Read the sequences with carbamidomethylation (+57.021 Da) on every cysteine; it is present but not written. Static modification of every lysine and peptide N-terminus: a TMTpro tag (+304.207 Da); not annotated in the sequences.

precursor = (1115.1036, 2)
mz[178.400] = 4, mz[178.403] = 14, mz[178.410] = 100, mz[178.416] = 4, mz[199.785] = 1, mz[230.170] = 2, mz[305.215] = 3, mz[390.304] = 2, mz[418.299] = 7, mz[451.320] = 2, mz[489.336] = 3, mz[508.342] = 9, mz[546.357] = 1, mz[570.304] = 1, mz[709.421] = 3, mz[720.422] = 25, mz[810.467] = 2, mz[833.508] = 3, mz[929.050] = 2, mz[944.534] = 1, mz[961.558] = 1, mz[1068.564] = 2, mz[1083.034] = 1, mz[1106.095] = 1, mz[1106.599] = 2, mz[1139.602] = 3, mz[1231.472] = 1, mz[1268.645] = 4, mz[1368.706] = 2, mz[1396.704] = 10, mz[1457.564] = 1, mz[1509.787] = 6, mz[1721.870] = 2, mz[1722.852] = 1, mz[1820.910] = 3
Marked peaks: 451.320 y1, 508.342 y2, 720.422 y4, 833.508 y5, 961.558 y6, 418.299 b1, 489.336 b2, 546.357 b3, 709.421 b4, 810.467 b5, 1068.564 b8, 1139.602 b9, 1268.645 b10, 1396.704 b11, 1509.787 b12, 1721.870 b14, 944.534 y6-NH3, 1722.852 y14-H2O, 390.304 a1, 1368.706 a11, 1106.095 prec-H2O 2+, 1106.599 prec-NH3 2+, 305.215 tag ion
Shortlist:
1. IAGYTGSNAEQIPDGK	0.99
Chemical formula: C85[13C]14H159N21[15N]4O32
Mass error: -0.3 ppm
Explained intensity: 41%
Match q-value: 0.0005
Precursor neutral mass: 2228.193 Da

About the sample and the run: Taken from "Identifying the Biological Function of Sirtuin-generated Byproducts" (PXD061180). The sample derives from Homo sapiens. Recorded for this sample: strain: HCT116; material: cell lysate; extract: soluble fraction after 48-58 °C heat gradient; multiplexed treatments: water control, O-acetyl-ADP-ribose, ADP-ribose, nicotinamide, NAD, AMP (1 mM each). Peptides were generated by digestion with trypsin. Instrument: Orbitrap Fusion Lumos; fragmentation: HCD.